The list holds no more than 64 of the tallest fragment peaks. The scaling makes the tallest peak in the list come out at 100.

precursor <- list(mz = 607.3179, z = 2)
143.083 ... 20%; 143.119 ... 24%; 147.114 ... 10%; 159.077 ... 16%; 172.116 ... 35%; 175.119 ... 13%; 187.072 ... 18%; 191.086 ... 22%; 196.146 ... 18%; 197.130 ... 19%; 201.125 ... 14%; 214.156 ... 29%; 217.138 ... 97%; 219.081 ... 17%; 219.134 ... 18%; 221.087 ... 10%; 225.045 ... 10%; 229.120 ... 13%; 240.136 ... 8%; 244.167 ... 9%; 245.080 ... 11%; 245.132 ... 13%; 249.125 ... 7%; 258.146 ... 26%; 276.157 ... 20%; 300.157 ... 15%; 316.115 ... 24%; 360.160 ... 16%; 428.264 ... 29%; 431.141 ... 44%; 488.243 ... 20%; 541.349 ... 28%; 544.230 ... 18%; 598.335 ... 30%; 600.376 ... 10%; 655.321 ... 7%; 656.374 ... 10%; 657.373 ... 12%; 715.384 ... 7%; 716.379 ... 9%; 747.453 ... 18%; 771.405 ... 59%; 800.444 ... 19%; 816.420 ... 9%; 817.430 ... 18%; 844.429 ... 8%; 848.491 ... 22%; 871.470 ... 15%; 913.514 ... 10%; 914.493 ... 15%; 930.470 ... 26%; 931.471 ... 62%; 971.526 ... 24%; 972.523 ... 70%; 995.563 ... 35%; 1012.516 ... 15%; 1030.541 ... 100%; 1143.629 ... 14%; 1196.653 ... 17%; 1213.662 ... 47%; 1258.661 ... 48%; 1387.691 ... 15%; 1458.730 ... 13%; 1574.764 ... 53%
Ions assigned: 995.563 = y_8 | 848.491 = y_7 | 191.086 = a_2 | 747.453 = y_6 | 219.081 = b_2 | 147.114 = y_1 | 600.376 = y_5 | 244.167 = y_2
Best candidate: SMFTFVEKPK - 90%
Mods: none
Elemental formula: C57H88N12O15S
Theoretical neutral mass: 1212.6213 Da
Error: -0.0 ppm
Intensity explained: 10%
Bond coverage: 6 of 9

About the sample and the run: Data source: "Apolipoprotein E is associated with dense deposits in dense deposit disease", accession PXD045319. Sample from Homo sapiens. Conditions of this sample: material: laser-microdissected glomeruli (FFPE kidney biopsy); clinical group: C3 glomerulonephritis. Enzymatic digestion was performed using trypsin.